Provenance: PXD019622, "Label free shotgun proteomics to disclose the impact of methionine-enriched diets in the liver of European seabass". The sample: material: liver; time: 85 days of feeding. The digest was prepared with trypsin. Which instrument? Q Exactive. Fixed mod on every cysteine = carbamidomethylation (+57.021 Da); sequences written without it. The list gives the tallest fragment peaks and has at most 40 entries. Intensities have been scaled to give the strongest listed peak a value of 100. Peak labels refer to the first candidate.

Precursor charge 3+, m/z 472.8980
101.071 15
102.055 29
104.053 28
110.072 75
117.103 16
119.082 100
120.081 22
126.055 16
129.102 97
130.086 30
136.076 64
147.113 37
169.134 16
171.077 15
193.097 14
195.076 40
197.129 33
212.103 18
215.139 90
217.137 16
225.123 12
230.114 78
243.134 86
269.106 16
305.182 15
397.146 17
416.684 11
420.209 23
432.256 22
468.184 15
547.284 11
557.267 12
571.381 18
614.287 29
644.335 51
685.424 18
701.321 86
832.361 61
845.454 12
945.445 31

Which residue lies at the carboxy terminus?
The residue is lysine (K).

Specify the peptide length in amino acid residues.
Number of residues: 13.

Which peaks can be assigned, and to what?
immonium Q 101.071, immonium E 102.055, immonium M 104.053, immonium H 110.072, y1-H2O 129.102, y1-NH3 130.086, y1 147.113, b2-H2O 212.103, b2 230.114, y3 305.182, internal SGHD 397.146, y8++ 416.684, y4 420.209, y5 557.267, y6 614.287, y7 701.321, y8 832.361, y9 945.445

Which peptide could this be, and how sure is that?
TQLEIMSGHDASK
Certainty: 99%

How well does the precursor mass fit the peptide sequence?
The calculated m/z equals 472.8978; accordingly, the error equals +0.5 ppm.

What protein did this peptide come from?
Collagen type VI alpha 6 chain (LOC127362922, A0A8P4GET1), residues 1349 to 1361.

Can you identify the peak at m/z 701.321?
You are looking at y7 at m/z 701.321, which corresponds to the last 7 residues (SGHDASK), charge 1+.

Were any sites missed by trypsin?
The peptide contains none.